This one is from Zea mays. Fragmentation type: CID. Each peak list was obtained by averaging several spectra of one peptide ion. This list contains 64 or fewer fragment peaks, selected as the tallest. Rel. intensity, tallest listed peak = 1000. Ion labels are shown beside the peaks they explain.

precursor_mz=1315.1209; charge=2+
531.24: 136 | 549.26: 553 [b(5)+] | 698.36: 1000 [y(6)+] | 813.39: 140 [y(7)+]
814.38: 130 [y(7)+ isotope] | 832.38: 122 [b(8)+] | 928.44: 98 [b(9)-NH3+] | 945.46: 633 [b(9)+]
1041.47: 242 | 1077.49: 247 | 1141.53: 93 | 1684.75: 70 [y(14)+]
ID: YSVQAPGEIPYDGIYYDPPEEVK
How sure: low